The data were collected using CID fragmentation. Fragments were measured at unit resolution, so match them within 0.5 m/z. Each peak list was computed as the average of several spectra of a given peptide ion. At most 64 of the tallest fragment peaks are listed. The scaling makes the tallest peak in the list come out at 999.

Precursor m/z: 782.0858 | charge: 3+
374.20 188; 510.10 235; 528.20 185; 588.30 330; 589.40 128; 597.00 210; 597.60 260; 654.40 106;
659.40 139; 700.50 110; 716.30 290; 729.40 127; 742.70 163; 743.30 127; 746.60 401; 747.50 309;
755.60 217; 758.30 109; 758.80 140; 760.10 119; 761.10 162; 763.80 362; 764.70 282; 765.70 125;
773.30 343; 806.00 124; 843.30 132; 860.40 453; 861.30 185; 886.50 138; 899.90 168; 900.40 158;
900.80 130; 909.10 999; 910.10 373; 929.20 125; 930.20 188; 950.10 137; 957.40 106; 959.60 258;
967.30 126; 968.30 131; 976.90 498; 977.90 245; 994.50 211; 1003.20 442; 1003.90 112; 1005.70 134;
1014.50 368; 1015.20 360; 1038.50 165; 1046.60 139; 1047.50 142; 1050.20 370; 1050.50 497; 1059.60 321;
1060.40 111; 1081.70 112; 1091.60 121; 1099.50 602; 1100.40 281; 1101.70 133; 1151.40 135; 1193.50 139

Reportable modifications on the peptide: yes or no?
Modified: yes (oxidation on M12).

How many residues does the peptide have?
The peptide has 24 residues.

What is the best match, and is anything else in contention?
LIISTPDLNAIM[Oxidation]GESGGATLGAVK (99%)

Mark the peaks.
- y4, 374.20
- b5, 528.20
- y6, 588.30
- y6 iso1, 589.40
- y13^2, 597.60
- y7, 659.40
- y8, 716.30
- y16^2, 746.60
- y9, 773.30
- b16-H2O^2, 806.00
- b17^2 or y10-NH3, 843.30
- y10, 860.40
- y10 iso1, 861.30
- y19^2, 909.10
- y20^2, 959.60
- b9, 967.30
- b20-H2O^2, 976.90
- y21^2, 1003.20
- b21^2, 1014.50
- b10, 1038.50
- y12, 1046.60
- b22^2, 1050.20
- y22^2, 1059.60
- b23^2, 1099.50
- b11, 1151.40
- y13, 1193.50

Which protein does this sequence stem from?
ABC transporter periplasmic-binding protein YphF (yphF, P77269), residues 214 to 237.

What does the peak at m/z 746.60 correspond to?
The peak at m/z 746.60 is the ion y16^2, which here means the last 16 residues (NAIMGESGGATLGAVK), charge 2+.

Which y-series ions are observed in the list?
y4, y6, y7, y8, y9, y10, y12, y13, y16, y19, y20, y21 and y22.